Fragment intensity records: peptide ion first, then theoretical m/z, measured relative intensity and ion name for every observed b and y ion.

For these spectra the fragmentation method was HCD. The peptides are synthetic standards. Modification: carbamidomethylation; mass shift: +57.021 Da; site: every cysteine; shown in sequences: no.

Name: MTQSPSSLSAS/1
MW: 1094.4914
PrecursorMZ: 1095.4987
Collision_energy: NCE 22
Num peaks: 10
448.1860 9 b4
545.2388 5 b5
632.2708 9 b6
648.3199 100 y7
719.3029 12 b7
735.3519 28 y8
832.3869 61 b8
863.4105 13 y9
919.4189 27 b9
990.4561 43 b10

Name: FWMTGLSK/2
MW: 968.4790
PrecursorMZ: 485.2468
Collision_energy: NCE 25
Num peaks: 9
147.1128 2 y1
234.1448 4 y2
334.1550 36 b2
404.2504 5 y4
411.7126 4 y7++
465.1955 1 b3
505.2980 17 y5
636.3385 100 y6
822.4178 21 y7

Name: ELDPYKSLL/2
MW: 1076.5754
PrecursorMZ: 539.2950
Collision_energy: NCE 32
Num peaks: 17
132.1019 57 y1
243.1339 19 b2
245.1860 9 y2
312.1918 1 y5++
332.2180 2 y3
358.1609 6 b3
360.7182 81 y6++
418.2316 6 y7++
460.3130 43 y4
618.2770 2 b5
623.3763 32 y5
720.4291 100 y6
746.3719 3 b6
833.4039 12 b7
835.4560 30 y7
946.4880 4 b8
948.5400 2 y8

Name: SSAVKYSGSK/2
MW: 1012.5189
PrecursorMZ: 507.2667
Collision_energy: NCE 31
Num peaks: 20
147.1128 43 y1
175.0713 31 b2
234.1448 10 y2
246.1084 46 b3
291.1663 15 y3
335.1819 9 y6++
345.1768 14 b4
378.1983 27 y4
384.7162 15 y7++
420.2347 65 y8++
463.7507 58 y9++
541.2617 85 y5
636.3351 4 b6
669.3566 100 y6
723.3672 2 b7
768.4250 62 y7
780.3887 8 b8
839.4622 55 y8
867.4207 4 b9
926.4942 4 y9

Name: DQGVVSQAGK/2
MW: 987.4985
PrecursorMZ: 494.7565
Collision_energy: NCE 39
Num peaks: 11
147.1128 27 y1
204.1343 41 y2
244.0928 92 b2
275.1714 71 y3
301.1143 70 b3
400.1827 6 b4
403.2299 18 y4
490.2620 98 y5
589.3304 100 y6
688.3988 15 y7
745.4203 85 y8

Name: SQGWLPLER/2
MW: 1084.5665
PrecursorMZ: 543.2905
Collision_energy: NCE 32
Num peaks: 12
175.1190 11 y1
216.0979 43 b2
257.6528 2 y4++
273.1194 19 b3
304.1616 2 y2
417.2456 3 y3
459.1987 5 b4
514.2984 81 y4
572.2827 3 b5
627.3824 42 y5
813.4617 16 y6
870.4832 100 y7

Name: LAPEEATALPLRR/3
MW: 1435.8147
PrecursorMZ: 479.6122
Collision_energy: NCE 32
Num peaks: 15
175.1190 11 y1
185.1284 11 b2
271.1821 5 y4++
327.7241 2 y5++
363.2427 2 y6++
413.7665 6 y7++
449.2851 23 y8++
513.8063 68 y9++
541.3569 10 y4
578.3276 79 y10++
626.8541 100 y11++
654.4410 1 y5
662.3726 9 y12++
725.4781 1 y6
826.5258 1 y7

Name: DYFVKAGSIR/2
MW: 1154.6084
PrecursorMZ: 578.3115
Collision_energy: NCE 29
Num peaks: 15
175.1190 9 y1
279.0975 57 b2
316.1979 12 y6++
365.7321 10 y7++
375.2350 4 y3
426.1660 61 b3
432.2565 26 y4
439.2664 51 y8++
503.2936 71 y5
520.7980 36 y9++
525.2344 8 b4
631.3886 100 y6
724.3665 6 b6
730.4570 54 y7
877.5254 27 y8